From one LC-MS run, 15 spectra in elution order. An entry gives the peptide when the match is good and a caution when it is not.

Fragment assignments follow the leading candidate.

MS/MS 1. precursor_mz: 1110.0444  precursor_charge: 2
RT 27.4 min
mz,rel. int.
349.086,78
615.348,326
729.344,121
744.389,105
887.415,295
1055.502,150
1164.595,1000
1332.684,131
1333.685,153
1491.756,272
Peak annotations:
615.348	y5
729.344	b6
744.389	y6
887.415	b8
1055.502	b10
1164.595	y10
1332.684	y12
1333.685	y12 isotope
Interpretation: KEENEVSAPAPPPEEPNKEK
Est. probability: 90%
Precursor error: -0.5 ppm
Cleavages seen: 5 of 19
Species: Mus musculus
Precursor neutral mass: 2218.074 Da
Residues whose order the peaks leave open: K1-V6, S7-A8, P9-A10, P11-E14, P16-K20

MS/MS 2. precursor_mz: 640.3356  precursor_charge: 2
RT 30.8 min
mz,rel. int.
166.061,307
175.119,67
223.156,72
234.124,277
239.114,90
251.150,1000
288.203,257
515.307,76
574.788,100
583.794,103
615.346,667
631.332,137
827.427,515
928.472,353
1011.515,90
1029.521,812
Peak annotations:
175.119	y1
223.156	a2
239.114	HT internal
251.150	b2
288.203	y2
574.788	y10-H2O++
583.794	y10++
615.346	y5
631.332	p-H2O++
827.427	y7
928.472	y8
1011.515	y9-H2O
1029.521	y9
Interpretation: IHTTPDTPEIR
Est. probability: 99%
Precursor error: -0.1 ppm
Cleavages seen: 7 of 10
Species: Mus musculus
Precursor neutral mass: 1278.657 Da
Residues whose order the peaks leave open: P5-D6, T7-E9

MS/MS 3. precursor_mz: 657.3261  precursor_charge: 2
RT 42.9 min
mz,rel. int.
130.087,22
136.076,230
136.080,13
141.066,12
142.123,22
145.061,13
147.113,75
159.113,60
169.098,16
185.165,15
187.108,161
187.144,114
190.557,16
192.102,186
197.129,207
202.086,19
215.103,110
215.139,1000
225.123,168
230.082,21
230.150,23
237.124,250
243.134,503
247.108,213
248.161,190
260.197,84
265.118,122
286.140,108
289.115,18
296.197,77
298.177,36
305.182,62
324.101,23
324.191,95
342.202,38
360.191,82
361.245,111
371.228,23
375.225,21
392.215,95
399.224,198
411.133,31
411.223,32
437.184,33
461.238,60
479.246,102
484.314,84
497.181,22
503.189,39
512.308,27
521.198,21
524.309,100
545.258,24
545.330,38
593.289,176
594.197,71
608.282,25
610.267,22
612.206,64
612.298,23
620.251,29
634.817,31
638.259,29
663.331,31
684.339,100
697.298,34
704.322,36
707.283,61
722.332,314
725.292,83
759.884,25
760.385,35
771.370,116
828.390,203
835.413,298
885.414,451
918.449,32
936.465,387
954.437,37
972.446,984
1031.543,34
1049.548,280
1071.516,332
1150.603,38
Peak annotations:
130.087	y1-NH3
136.076	Imm-Y
145.061	SG internal
147.113	y1
159.113	VS-CO internal
169.098	VS-H2O internal
187.108	VS internal
215.139	a2
225.123	b2-H2O
230.150	y2-H2O
243.134	b2
248.161	y2
289.115	SGGS internal
324.101	C[+57.0215]Y internal
324.191	b3-H2O
342.202	b3
361.245	y3
411.133	SC[+57.0215]Y internal
411.223	b4-H2O
437.184	C[+57.0215]YI internal
524.309	y4
612.298	b7-H2O
684.339	y5
771.370	y6
828.390	y7
885.414	y8
954.437	y9-H2O
972.446	y9
1071.516	y10
Interpretation: ELVSGGSC[+57.0215]YITK
Est. probability: 99%
Precursor error: +3.3 ppm
Cleavages seen: 10 of 11
Species: Mus musculus
Precursor neutral mass: 1312.638 Da
Residues whose order the peaks leave open: E1-L2

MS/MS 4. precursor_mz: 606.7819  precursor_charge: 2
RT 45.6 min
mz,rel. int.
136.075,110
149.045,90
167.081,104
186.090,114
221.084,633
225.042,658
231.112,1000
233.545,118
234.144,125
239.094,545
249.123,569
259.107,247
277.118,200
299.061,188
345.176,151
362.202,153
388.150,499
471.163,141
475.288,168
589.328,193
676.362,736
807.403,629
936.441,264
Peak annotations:
234.144	y2
249.123	a2
259.107	b2-H2O
277.118	b2
345.176	y3-NH3
362.202	y3
388.150	b3-H2O
475.288	y4
589.328	y5
676.362	y6
807.403	y7
936.441	y8
Interpretation: EFEMSNLQSK
Est. probability: 99%
Precursor error: +0.0 ppm
Cleavages seen: 7 of 9
Precursor neutral mass: 1211.549 Da
Residues whose order the peaks leave open: E1-F2, S9-K10

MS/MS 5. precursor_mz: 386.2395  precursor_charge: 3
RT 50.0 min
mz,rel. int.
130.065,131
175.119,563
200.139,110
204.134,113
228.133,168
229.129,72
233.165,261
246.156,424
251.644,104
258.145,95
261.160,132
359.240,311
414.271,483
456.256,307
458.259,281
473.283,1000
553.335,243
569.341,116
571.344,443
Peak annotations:
175.119	y1
200.139	LN-CO internal
228.133	LN internal
229.129	y2-NH3
246.156	y2
258.145	b2
359.240	y3
456.256	y4-NH3
458.259	b4
473.283	y4
553.335	b5-H2O
569.341	y5-NH3
571.344	b5
Interpretation: KEISILNIAR
Est. probability: 99%
Precursor error: -0.8 ppm
Cleavages seen: 7 of 9
Species: Mus musculus
Precursor neutral mass: 1155.697 Da
Residues whose order the peaks leave open: K1-E2, I3-S4

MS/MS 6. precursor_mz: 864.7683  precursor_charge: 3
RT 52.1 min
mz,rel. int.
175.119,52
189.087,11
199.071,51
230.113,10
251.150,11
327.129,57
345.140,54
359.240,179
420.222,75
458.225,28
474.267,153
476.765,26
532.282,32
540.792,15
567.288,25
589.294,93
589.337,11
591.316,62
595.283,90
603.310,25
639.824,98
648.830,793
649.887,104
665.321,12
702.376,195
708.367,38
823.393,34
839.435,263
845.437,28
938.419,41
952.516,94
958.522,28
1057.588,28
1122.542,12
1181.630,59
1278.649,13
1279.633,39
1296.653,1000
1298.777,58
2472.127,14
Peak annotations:
175.119	y1
189.087	b2
589.294	y11-H2O++
639.824	b13-H2O++
648.830	b13++
1278.649	y12-H2O
1279.633	y12-NH3
1296.653	b13
Interpretation: TSTNNKDRGPGPATPALLDMPPEGR
Est. probability: 20%
Next best: AGTVQSTNDSSSLSKRSLAAHGYVR, probability 15%; other, probability 65%
Precursor neutral mass: 2591.283 Da

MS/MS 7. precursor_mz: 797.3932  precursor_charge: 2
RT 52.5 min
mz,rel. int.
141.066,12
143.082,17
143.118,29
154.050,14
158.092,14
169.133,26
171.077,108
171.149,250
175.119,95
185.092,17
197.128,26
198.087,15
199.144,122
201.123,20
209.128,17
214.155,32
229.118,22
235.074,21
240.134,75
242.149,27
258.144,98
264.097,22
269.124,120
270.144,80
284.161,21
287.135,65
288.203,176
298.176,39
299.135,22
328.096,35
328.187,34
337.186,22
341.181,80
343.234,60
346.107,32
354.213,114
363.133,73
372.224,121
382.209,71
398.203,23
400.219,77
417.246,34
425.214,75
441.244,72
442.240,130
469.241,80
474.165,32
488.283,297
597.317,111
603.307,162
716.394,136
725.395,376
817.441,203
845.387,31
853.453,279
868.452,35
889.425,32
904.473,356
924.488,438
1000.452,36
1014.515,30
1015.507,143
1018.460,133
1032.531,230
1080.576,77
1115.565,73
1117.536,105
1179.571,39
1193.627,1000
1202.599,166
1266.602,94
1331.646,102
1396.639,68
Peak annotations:
158.092	y1-NH3
171.149	a2
175.119	y1
199.144	b2
288.203	y2
328.187	b3
363.133	SM[+15.9949]Q internal
400.219	y3-NH3
417.246	y3
488.283	y4
603.307	y5
716.394	y6
817.441	y7
904.473	y8
1014.515	y9-H2O
1015.507	y9-NH3
1032.531	y9
1115.565	y10-CH4SO
1179.571	y10
1202.599	y11-CH4SO
1266.602	y11
1331.646	y12-CH4SO
Interpretation: VVESM[+15.9949]QSTLDAEIR
Est. probability: 99%
Precursor error: +0.2 ppm
Cleavages seen: 12 of 13
Precursor neutral mass: 1592.772 Da
Residues whose order the peaks leave open: none

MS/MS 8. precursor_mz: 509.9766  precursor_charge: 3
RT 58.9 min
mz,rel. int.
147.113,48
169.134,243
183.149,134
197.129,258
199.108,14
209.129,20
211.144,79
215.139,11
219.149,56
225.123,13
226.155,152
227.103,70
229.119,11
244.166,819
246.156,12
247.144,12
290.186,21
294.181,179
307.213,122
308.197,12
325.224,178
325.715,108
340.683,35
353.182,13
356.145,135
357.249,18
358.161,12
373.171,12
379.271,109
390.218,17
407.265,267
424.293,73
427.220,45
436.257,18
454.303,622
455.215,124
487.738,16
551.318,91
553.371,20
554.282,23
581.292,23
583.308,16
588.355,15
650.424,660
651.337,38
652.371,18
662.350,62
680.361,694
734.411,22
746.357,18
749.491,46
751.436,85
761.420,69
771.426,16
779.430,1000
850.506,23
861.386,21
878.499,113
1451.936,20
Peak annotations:
147.113	y1
169.134	PV-CO internal
183.149	PI-CO internal
197.129	PV internal
199.108	PE-CO internal
209.129	b2-NH3
211.144	PI internal
226.155	b2
227.103	PE internal
229.119	EV internal
244.166	y2
294.181	PVP internal
307.213	b3-H2O
308.197	b3-NH3
325.224	b3
325.715	y6++
340.683	b6++
356.145	PEE internal
357.249	y3
358.161	EEV internal
390.218	b7++
407.265	PVPI internal
454.303	y4
455.215	VPEE internal
551.318	b5
553.371	y5
554.282	PEEVV internal
650.424	y6
651.337	PVPEEV internal
652.371	a6
662.350	b6-H2O
680.361	b6
749.491	y7
751.436	a7
761.420	b7-H2O
779.430	b7
850.506	a8
878.499	b8
Interpretation: KPVPEEVVPVPIPK
Est. probability: 99%
Precursor error: +0.5 ppm
Cleavages seen: 11 of 13
Species: Mus musculus
Precursor neutral mass: 1526.908 Da
Residues whose order the peaks leave open: K1-P2, P4-E5

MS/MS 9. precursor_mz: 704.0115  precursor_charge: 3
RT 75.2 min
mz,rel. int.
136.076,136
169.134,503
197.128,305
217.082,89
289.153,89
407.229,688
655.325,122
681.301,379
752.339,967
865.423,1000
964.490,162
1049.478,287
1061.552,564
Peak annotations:
136.076	Imm-Y
169.134	PV-CO internal
197.128	PV internal
217.082	ES internal
407.229	y3
655.325	PVIAC[+57.0215]N internal
681.301	y5
752.339	y6
865.423	y7
964.490	y8
1049.478	b10
1061.552	y9
Interpretation: YGIGEALESEPVIAC[+57.0215]NPYK
Est. probability: 90%
Precursor error: +1.8 ppm
Cleavages seen: 6 of 18
Species: Mus musculus
Precursor neutral mass: 2109.013 Da
Residues whose order the peaks leave open: Y1-E10, C15-N16, P17-K19

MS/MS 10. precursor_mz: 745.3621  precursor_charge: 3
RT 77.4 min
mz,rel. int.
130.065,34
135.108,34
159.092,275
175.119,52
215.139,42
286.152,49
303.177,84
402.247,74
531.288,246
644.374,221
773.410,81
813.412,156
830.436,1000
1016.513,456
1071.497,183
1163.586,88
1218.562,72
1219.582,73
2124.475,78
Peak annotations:
159.092	Imm-W
175.119	y1
286.152	y2-NH3
303.177	y2
402.247	y3
531.288	y4
644.374	y5
773.410	y6
813.412	b9
830.436	y7
1016.513	y8
1071.497	b11
1163.586	y9
1218.562	b12
Interpretation: KEEAGGAGLEEFWGELEVQR
Est. probability: 99%
Precursor error: -0.3 ppm
Cleavages seen: 10 of 19
Species: Mus musculus
Precursor neutral mass: 2233.064 Da
Residues whose order the peaks leave open: K1-L9

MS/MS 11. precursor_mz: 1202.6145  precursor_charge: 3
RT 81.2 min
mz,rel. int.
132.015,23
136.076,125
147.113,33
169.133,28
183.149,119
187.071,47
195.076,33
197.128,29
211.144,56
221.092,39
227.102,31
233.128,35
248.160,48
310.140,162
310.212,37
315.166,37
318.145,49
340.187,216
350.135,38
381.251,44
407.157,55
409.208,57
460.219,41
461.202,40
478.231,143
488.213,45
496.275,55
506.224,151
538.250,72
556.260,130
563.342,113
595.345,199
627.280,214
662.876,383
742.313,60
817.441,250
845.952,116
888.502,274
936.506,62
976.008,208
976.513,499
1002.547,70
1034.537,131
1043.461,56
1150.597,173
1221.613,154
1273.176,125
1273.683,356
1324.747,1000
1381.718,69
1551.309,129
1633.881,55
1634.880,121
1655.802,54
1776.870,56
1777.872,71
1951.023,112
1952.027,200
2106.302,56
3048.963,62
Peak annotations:
136.076	Imm-Y
147.113	y1
169.133	PV-CO internal
183.149	PL-CO internal
187.071	GE internal
197.128	PV internal
211.144	PL internal
221.092	b2
227.102	EP internal
248.160	y2
310.140	PPD internal
310.212	PVL internal
318.145	PYG internal
340.187	EPL internal
381.251	PVLA internal
478.231	a5
488.213	b5-H2O
506.224	b5
556.260	PLESE internal
563.342	y5
595.345	PVLAVD internal
627.280	PYGPPD internal
662.876	y12++
817.441	y15++
845.952	y16++
888.502	y8
976.008	y18++
1002.547	y9
1043.461	b10-H2O
1273.176	y24++
1273.683	y24++ isotope
1324.747	y12
1633.881	y15
1655.802	b16
1951.023	y18
1952.027	y18 isotope
Interpretation: YGVGEPLESEPVLAVDPYGPPDPPKNPEVTTITK
Est. probability: 90%
Precursor error: +0.8 ppm
Cleavages seen: 12 of 33
Species: Mus musculus
Precursor neutral mass: 3604.822 Da
Residues whose order the peaks leave open: Y1-G2, V3-E5, P6-E10, P11-D16, P17-Y18, P20-D22, P23-K25, P27-V29, T30-I32

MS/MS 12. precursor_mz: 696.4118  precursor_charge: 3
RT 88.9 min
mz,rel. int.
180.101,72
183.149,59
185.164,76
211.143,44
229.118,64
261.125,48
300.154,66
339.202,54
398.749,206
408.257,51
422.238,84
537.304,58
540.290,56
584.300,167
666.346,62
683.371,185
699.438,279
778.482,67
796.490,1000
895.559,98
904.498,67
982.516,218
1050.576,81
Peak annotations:
183.149	PL-CO internal
185.164	a2
211.143	PL internal
229.118	EV internal
300.154	LAD internal
339.202	PQL internal
398.749	y7++
422.238	VPPQ internal
537.304	PPQLT internal
584.300	b5
666.346	b6-NH3
683.371	b6
699.438	y6
778.482	y7-H2O
796.490	y7
895.559	y8
982.516	b9
Interpretation: LVNQEVLADPLVPPQLTIK
Est. probability: 90%
Precursor error: +4.7 ppm
Cleavages seen: 6 of 18
Species: Mus musculus
Precursor neutral mass: 2086.214 Da
Residues whose order the peaks leave open: L1-E5, L7-D9, P10-L11, P14-K19

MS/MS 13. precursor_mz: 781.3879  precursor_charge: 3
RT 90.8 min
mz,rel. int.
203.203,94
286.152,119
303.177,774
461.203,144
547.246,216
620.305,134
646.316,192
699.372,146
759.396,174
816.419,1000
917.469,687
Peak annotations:
286.152	y2-NH3
303.177	y2
547.246	y4
620.305	b6
646.316	y5
759.396	y6
816.419	y7
917.469	y8
Interpretation: ASFTNVVETEFTVTGLVEDQR
Est. probability: 90%
Precursor error: -0.8 ppm
Cleavages seen: 7 of 20
Species: Mus musculus
Precursor neutral mass: 2341.142 Da
Residues whose order the peaks leave open: A1-V6, V7-V13, E18-D19, Q20-R21

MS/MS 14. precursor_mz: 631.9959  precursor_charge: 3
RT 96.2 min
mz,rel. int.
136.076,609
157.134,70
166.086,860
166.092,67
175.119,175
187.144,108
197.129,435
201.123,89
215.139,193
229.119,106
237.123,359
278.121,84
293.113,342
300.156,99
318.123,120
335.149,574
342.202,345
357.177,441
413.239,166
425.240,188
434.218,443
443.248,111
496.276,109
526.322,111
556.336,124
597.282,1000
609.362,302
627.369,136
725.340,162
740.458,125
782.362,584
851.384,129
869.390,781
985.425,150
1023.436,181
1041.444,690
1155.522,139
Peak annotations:
136.076	Imm-Y
175.119	y1
187.144	a2
197.129	b2-H2O
201.123	LD-CO internal
215.139	b2
229.119	LD internal
300.156	DLA internal
318.123	y2-NH3
335.149	y2
342.202	ILD internal
357.177	ALGD internal
413.239	LDLA internal
434.218	y3
443.248	TILD internal
556.336	b5
597.282	y4
725.340	y5
740.458	b7
782.362	y6
851.384	y7-H2O
869.390	y7
1023.436	y9-H2O
1041.444	y9
Interpretation: LTILDLALGDSGQYVC[+57.0215]R
Est. probability: 98%
Precursor error: -0.4 ppm
Cleavages seen: 11 of 16
Species: Mus musculus
Precursor neutral mass: 1892.966 Da
Residues whose order the peaks leave open: L1-T2, I3-D5, L6-A7, G9-D10

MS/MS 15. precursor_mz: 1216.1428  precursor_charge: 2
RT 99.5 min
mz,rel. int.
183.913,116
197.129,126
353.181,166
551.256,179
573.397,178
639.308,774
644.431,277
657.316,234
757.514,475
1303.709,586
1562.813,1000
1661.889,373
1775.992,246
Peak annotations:
353.181	b3-H2O
573.397	y5
639.308	b6-H2O
644.431	y6
657.316	b6
757.514	y7
1303.709	y12
1562.813	y14
1661.889	y15
Interpretation: ELQTNALVC[+57.0215]VENSTDLASILIK
Est. probability: 90%
Precursor error: +1.4 ppm
Cleavages seen: 7 of 21
Species: Mus musculus
Precursor neutral mass: 2430.271 Da
Residues whose order the peaks leave open: E1-A6, C9-V10, E11-D15, S18-K22

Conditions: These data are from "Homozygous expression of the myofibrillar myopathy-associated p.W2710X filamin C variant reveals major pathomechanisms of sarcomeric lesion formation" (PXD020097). The biological source of the sample is Mus musculus. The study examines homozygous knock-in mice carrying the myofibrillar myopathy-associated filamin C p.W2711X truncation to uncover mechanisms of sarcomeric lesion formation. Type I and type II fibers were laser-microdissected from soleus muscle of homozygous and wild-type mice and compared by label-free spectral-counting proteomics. Sample details: material: soleus muscle fiber sarcoplasm, laser-microdissected; extract: tryptic digest. The peptides come from proteins digested with trypsin. Instrument = Q Exactive.